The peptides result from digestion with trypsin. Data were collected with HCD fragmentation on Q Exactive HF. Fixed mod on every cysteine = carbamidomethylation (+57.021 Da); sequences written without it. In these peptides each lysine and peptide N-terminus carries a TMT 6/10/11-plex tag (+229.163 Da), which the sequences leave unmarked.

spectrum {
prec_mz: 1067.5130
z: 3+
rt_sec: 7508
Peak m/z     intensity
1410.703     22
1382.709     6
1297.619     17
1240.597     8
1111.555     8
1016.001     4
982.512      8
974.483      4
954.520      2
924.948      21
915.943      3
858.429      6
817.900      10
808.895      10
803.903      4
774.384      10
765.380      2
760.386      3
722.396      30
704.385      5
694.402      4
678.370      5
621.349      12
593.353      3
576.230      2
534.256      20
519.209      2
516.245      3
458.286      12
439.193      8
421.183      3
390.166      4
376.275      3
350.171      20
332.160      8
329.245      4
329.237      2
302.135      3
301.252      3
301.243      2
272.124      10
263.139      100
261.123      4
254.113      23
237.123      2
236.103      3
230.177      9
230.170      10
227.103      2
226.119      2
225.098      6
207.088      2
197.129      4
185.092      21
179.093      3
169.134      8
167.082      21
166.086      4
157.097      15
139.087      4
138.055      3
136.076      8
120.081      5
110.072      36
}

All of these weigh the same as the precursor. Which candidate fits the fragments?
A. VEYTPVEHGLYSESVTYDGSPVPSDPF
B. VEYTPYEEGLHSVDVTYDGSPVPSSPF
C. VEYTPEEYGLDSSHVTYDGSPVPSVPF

It's B: VEYTPYEEGLHSVDVTYDGSPVPSSPF. Matched b and y ions per candidate: 6 for A, 17 for B and 9 for C.

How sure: firm, 99%
Assigned peaks: 166.09 = y1; 263.14 = y2; 350.17 = y3; 534.26 = y5; 329.24 = b1; 458.29 = b2; 621.35 = b3; 722.40 = b4; 982.51 = b6; 1111.56 = b7; 1240.60 = b8; 1297.62 = b9; 1410.70 = b10; 774.38 = b11 2+; 817.90 = b12 2+; 924.95 = b14 2+; 974.48 = b15 2+; 332.16 = y3-H2O; 516.25 = y5-H2O; 704.39 = b4-H2O; 765.38 = b11-H2O 2+; 808.90 = b12-H2O 2+; 858.43 = b13-H2O 2+; 915.94 = b14-H2O 2+; 1016.00 = b16-H2O 2+; 301.24 = a1; 593.35 = a3; 694.40 = a4; 954.52 = a6; 1382.71 = a10; 157.10 = int SP-CO; 167.08 = int SP-H2O; 169.13 = int PV-CO; 185.09 = int SP; 197.13 = int PV; 207.09 = int HS-H2O; 225.10 = int HS; 254.11 = int PSS-H2O; 261.12 = int PY; 272.12 = int PSS; 302.14 = int SVD; 390.17 = int PYE; 439.19 = int HSVD; 519.21 = int PYEE; 576.23 = int PYEEG; 110.07 = imm(H); 120.08 = imm(F); 136.08 = imm(Y); 230.17 = whole tag